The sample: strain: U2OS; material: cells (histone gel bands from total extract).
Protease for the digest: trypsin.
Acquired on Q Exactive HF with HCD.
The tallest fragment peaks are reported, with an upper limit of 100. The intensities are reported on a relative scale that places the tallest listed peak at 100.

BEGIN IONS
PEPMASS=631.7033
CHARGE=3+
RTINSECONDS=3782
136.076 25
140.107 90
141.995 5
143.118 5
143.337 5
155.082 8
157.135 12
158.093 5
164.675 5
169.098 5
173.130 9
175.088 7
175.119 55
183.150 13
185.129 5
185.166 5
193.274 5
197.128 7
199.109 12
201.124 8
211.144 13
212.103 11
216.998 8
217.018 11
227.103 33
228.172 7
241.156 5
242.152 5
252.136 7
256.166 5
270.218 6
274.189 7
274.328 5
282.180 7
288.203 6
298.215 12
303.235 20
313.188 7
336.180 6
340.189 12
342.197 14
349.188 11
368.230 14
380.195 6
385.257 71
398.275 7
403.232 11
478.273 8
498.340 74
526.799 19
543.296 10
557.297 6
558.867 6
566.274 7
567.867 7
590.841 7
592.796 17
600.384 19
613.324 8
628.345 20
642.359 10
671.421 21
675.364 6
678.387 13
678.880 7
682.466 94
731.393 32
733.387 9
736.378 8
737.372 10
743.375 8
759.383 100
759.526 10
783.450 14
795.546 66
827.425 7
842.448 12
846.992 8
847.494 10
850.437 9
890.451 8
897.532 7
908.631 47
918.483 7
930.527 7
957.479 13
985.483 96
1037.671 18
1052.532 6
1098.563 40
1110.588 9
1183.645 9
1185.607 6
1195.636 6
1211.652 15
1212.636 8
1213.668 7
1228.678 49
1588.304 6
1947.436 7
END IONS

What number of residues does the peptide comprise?
The peptide is 16 residues long.

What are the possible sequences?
{"VTVRDGMPELLK[+56.0262]LPLR": "probable, 90%"}

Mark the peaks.
175.119	y1 +R
288.203	y2 +L
385.257	y3 +P
498.340	y4 +L
682.466	y5 +K[+56.0262]
795.546	y6 +L
398.275	y6^2+
908.631	y7 +L
1037.671	y8 +E
567.867	y9^2+ +P
846.992	y14^2+
897.532	y15^2+ +T
201.124	b2 +VT
628.345	b6
759.383	b7 +M
380.195	b7^2+
985.483	b9 +PE
1098.563	b10 +L
1211.652	b11 +L
158.093	y1-NH3
368.230	y3-NH3
558.867	y9-H2O^2+
282.180	b3-H2O
173.130	a2
731.393	a7
957.479	a9
1183.645	a11
183.150	LP-CO internal
199.109	PE-CO internal
211.144	LP internal
227.103	PE internal
270.218	LK[+56.0262]-CO internal
298.215	LK[+56.0262] internal
340.189	PEL internal
847.494	y14^2+ iso1

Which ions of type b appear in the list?
b2, b6, b7, b9, b10 and b11.

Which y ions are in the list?
y1, y2, y3, y4, y5, y6, y7, y8, y9, y14 and y15.